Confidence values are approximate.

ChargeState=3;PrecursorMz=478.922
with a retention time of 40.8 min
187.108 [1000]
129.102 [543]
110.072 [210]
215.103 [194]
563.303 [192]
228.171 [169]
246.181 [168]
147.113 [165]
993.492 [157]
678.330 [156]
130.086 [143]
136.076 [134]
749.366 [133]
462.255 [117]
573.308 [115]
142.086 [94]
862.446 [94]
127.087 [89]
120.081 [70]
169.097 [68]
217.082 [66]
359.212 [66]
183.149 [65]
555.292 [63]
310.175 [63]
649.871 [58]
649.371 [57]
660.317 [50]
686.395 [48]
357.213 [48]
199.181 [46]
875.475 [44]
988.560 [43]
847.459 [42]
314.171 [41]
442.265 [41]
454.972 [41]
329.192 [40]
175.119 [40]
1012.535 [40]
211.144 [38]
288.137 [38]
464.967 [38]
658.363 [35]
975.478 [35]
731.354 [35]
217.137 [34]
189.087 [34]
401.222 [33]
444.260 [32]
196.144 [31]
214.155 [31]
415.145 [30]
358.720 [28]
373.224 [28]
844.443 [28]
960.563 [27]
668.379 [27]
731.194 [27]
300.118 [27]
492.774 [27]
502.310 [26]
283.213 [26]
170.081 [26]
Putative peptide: DVVKMIADTSEVK, high
Molecular formula: C61H107N15O22S; Calculated mass: 1433.7436 Da; Explained intensity: 69%; Bonds covered: 10 of 12; From protein: Protein mab-21-like 2 (MAB21L2, Q9Y586); Location: 147-159; Taxon: Homo sapiens
Fragment matches:
187.108 [1000] <a(2)>
129.102 [543] <y(1)-H2O>
110.072 [210] <?>
215.103 [194] <b(2)>
563.303 [192] <y(5)>
228.171 [169] <y(2)-H2O>
246.181 [168] <y(2)>
147.113 [165] <y(1)>
993.492 [157] <y(9)>
678.330 [156] <y(6)>
130.086 [143] <y(1)-NH3>
136.076 [134] <?>
749.366 [133] <y(7)>
462.255 [117] <y(4)>
573.308 [115] <b(5)>
142.086 [94] <?>
862.446 [94] <y(8)>
127.087 [89] <?>
120.081 [70] <?>
169.097 [68] <?>
217.082 [66] <int. DT>
359.212 [66] <int. VKM>
183.149 [65] <?>
555.292 [63] <b(5)-H2O>
310.175 [63] <?>
649.871 [58] <?>
649.371 [57] <?>
660.317 [50] <y(6)-H2O>
686.395 [48] <b(6)>
357.213 [48] <y(3)-H2O>
199.181 [46] <?>
875.475 [44] <?>
988.560 [43] <?>
847.459 [42] <?>
314.171 [41] <b(3)>
442.265 [41] <b(4)>
454.972 [41] <?>
329.192 [40] <?>
175.119 [40] <?>
1012.535 [40] <?>
211.144 [38] <?>
288.137 [38] <?>
464.967 [38] <?>
658.363 [35] <?>
975.478 [35] <y(9)-H2O>
731.354 [35] <y(7)-H2O>
217.137 [34] <?>
189.087 [34] <int. TS>
401.222 [33] <?>
444.260 [32] <int. KMIA>
196.144 [31] <?>
214.155 [31] <?>
415.145 [30] <?>
358.720 [28] <?>
373.224 [28] <int. KMI>
844.443 [28] <y(8)-H2O>
960.563 [27] <?>
668.379 [27] <b(6)-H2O>
731.194 [27] <?>
300.118 [27] <?>
492.774 [27] <?>
502.310 [26] <?>
283.213 [26] <?>
170.081 [26] <?>

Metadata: The sample was sourced from Homo sapiens. Peptides were produced with trypsin as the protease. Fragmentation was carried out by HCD.